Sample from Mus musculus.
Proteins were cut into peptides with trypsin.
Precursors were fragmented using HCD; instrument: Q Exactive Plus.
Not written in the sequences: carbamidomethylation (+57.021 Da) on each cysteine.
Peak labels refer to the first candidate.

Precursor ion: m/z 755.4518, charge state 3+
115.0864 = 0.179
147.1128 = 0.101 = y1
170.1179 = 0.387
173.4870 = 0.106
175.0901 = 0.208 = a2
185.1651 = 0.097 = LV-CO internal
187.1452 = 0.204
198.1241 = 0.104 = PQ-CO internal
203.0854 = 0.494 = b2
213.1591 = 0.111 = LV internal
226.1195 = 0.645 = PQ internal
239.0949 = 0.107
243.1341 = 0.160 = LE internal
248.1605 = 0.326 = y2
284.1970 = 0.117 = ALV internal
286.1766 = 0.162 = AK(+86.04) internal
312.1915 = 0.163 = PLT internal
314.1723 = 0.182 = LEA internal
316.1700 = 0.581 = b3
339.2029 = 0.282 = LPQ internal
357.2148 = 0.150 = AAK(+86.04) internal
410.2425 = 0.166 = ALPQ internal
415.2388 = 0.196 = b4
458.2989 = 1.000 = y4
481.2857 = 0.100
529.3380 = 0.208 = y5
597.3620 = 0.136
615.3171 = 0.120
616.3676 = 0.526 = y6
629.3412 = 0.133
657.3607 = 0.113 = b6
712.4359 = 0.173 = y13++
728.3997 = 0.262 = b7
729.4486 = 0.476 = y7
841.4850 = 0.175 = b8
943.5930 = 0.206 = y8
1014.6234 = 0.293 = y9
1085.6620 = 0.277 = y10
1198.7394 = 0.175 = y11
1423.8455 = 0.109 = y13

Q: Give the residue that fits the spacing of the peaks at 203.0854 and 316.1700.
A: Subtraction gives 113.0846, which matches the residue mass of leucine or isoleucine (L/I) (113.0841).

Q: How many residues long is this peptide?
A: It contains 21 residues.

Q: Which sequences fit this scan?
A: MALVLEALPQIAAK(+86.04)ISAPLTK (prob. 90%)

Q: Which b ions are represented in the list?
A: b2, b3, b4, b6, b7 and b8.

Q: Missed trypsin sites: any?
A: Missed sites: 0.

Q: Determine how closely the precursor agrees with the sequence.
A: The error is +4.9 ppm, given a calculated m/z of 755.4481.

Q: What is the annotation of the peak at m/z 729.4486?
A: m/z 729.4486 is y7: the last 7 residues (ISAPLTK), charge 1+.